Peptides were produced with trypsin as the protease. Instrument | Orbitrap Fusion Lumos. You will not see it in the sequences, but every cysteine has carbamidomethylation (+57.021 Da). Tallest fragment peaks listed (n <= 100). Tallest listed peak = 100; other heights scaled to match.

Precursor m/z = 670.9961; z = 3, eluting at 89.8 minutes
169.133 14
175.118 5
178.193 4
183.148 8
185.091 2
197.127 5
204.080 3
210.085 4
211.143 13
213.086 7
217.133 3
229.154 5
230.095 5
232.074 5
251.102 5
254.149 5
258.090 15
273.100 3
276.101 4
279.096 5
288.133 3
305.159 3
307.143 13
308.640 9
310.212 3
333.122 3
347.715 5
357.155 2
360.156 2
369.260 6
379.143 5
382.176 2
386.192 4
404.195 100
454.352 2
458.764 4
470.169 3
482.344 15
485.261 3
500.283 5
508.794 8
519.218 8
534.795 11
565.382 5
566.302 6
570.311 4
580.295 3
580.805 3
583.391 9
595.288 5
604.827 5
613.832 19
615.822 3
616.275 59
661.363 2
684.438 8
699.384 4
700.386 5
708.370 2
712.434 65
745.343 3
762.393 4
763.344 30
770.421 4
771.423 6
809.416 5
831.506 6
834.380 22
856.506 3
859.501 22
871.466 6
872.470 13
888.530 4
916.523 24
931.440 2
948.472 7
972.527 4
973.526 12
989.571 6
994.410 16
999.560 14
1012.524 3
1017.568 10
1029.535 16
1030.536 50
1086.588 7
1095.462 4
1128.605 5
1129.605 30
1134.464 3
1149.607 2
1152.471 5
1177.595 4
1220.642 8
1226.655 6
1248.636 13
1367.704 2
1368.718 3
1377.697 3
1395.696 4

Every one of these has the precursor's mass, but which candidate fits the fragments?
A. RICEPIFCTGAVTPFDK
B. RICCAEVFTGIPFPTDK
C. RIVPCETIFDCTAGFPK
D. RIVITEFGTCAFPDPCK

RIVITEFGTCAFPDPCK (D). Totals of matched b and y ions: 0 for A, 0 for B, 2 for C and 22 for D.

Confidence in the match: 99%
Ions assigned:
* 185.091 = int. PD-CO
* 204.080 = int. CA-CO
* 213.086 = int. PD
* 230.095 = int. PC-CO
* 232.074 = int. CA
* 258.090 = int. PC
* 307.143 = y2
* 308.640 = y5^2
* 333.122 = int. TCA
* 347.715 = b6-H2O^2
* 360.156 = int. FPD
* 369.260 = b3
* 379.143 = int. CAF
* 382.176 = y6^2
* 404.195 = y3
* 454.352 = a4
* 458.764 = b8^2
* 470.169 = int. PDPC
* 482.344 = b4
* 500.283 = b9-H2O^2
* 519.218 = y4
* 565.382 = b5-H2O
* 580.295 = b10-H2O^2
* 583.391 = b5
* 615.822 = b11-H2O^2
* 616.275 = y5
* 684.438 = a6
* 712.434 = b6
* 763.344 = y6
* 831.506 = a7
* 834.380 = y7
* 859.501 = b7
* 888.530 = a8
* 916.523 = b8
* 989.571 = a9
* 994.410 = y8
* 999.560 = b9-H2O
* 1017.568 = b9
* 1095.462 = y9
* 1134.464 = y10-H2O
* 1149.607 = a10
* 1152.471 = y10
* 1177.595 = b10
* 1220.642 = a11
* 1248.636 = b11
* 1367.704 = a12
* 1368.718 = a12 13C
* 1377.697 = b12-H2O
* 1395.696 = b12
Another precursor seems to contribute: LPVGTTATLYFR, charge 2, m/z 669.87; its peaks: y1 175.118, b2 211.143, b3 310.212, y5 699.384, y6 770.421, y7 871.466, y9 1029.535, y10 1128.605